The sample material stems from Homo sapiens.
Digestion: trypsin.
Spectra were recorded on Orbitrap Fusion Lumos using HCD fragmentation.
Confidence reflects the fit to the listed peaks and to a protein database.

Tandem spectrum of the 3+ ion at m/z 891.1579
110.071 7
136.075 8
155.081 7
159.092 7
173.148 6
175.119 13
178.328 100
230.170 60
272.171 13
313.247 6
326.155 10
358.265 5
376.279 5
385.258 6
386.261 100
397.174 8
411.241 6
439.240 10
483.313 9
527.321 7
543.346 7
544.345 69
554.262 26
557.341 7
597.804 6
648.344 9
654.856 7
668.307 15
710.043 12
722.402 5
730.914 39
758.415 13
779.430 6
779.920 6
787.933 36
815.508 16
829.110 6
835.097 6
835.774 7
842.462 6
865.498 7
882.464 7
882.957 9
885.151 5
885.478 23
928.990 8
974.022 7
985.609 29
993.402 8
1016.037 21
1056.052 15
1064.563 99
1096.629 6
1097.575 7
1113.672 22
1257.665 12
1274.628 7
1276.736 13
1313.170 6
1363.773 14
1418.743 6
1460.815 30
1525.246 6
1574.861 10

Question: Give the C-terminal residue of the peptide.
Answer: Arginine, written R.

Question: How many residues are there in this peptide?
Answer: Residues: 18.

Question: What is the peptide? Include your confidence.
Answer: WK[TMT6plex]PPMIDNPSYQGIWK[TMT6plex]PR
Probability correct: 99%

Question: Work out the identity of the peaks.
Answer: immonium Y = 136.075 | immonium W = 159.092 | y1 = 175.119 | intact tag = 230.170 | y2 = 272.171 | int(PPM) = 326.155 | int(PPMI) = 439.240 | b2-NH3 = 527.321 | b2 = 544.345 | int(PPMID) = 554.262 | y7²⁺ = 557.341 | b9²⁺ = 654.856 | int(PPMIDN) = 668.307 | y16³⁺ = 710.043 | y10-NH3²⁺ = 722.402 | y10²⁺ = 730.914 | y11-NH3²⁺ = 779.430 | y11²⁺ = 787.933 | y4 = 815.508 | p-H2O³⁺ = 885.151 | p-NH3³⁺ = 885.478 | b14²⁺ = 928.990 | y6 = 985.609 | y15²⁺ = 1016.037 | y16-NH3²⁺ = 1056.052 | y16²⁺ = 1064.563 | y7 = 1113.672 | y8 = 1276.736 | y9 = 1363.773 | y10 = 1460.815 | y11 = 1574.861